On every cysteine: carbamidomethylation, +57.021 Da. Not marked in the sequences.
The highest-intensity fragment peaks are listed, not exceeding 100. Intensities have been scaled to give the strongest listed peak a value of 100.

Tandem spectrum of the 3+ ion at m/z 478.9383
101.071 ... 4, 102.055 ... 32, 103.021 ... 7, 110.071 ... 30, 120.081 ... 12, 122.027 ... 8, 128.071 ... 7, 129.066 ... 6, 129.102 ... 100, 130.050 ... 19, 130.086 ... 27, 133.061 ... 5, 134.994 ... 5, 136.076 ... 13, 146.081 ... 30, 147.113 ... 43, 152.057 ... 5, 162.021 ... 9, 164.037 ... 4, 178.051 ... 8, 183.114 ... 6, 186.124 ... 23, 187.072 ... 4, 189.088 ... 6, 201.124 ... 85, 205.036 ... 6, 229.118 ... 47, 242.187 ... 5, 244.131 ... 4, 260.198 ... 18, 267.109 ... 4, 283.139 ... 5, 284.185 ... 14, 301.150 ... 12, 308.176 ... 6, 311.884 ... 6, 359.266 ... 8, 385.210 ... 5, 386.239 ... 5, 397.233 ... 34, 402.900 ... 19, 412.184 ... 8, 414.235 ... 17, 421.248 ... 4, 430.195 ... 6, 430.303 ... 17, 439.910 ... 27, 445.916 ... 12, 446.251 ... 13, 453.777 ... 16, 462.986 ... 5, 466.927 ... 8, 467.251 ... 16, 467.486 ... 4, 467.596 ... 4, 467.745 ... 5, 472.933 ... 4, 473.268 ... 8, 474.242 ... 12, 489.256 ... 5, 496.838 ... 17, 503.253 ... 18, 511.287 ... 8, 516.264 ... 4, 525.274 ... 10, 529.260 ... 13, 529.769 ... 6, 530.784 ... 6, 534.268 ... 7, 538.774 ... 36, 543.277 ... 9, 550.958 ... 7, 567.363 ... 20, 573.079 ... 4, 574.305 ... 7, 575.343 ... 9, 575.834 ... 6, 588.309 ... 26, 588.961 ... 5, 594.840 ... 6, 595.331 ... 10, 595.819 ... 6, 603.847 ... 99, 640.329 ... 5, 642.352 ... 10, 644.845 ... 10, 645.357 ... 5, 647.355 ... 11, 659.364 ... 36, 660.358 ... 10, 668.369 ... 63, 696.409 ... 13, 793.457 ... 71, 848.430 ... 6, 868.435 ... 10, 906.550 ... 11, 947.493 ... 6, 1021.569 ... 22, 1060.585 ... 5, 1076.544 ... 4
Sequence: VEGKDLPEHAVLK
Estimated probability: 99%
Modifications: none | Calculated mass: 1433.7878 Da | Error: +3.6 ppm | Share of listed intensity explained: 74% | Bonds covered: 12 of 12 | Protein: Heterogeneous nuclear ribonucleoprotein U (HNRNPU, Q00839) | Protein's organism: Homo sapiens | Measured neutral mass: 1433.793 Da | Stretches of unproven order: none
Matched peaks: 147.113 = y1; 260.198 = y2; 359.266 = y3; 430.303 = y4; 567.363 = y5; 284.185 = y5²⁺; 696.409 = y6; 793.457 = y7; 397.233 = y7²⁺; 906.550 = y8; 453.777 = y8²⁺; 1021.569 = y9; 511.287 = y9²⁺; 575.343 = y10²⁺; 603.847 = y11²⁺; 402.900 = y11³⁺; 668.369 = y12²⁺; 445.916 = y12³⁺; 229.118 = b2; 414.235 = b4; 529.260 = b5; 642.352 = b6; 868.435 = b8; 503.253 = b9²⁺; 1076.544 = b10; 538.774 = b10²⁺; 588.309 = b11²⁺; 644.845 = b12²⁺; 129.102 = y1-H2O; 130.086 = y1-NH3; 242.187 = y2-H2O; 594.840 = y11-H2O²⁺; 595.331 = y11-NH3²⁺; 659.364 = y12-H2O²⁺; 529.769 = b10-H2O²⁺; 201.124 = a2; 386.239 = a4; 472.933 = precursor-H2O³⁺; 473.268 = precursor-NH3³⁺; 186.124 = internal-GK; 187.072 = internal-EG; 244.131 = internal-KD; 267.109 = internal-EH; 301.150 = internal-GKD; 430.195 = internal-EGKD; 534.268 = internal-PEHAV; 647.355 = internal-PEHAVL; 102.055 = imm(E); 110.071 = imm(H); 446.251 = y12³⁺ 13C

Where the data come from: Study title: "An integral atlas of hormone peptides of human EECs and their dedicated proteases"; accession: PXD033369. Species of origin: Homo sapiens. Lysates: urea lysis, methanol/chloroform peptide extraction; supernatants acidified. Reduction/alkylation, Oasis HLB SPE. Nano-LC C18 (Poroshell 50 cm), 95 min gradient, Orbitrap Exploris 480 DDA, stepped HCD. Recorded for this sample: genotype: CPE knockout. These are peptides measured without any protease digest. The spectra were recorded on Orbitrap Exploris 480.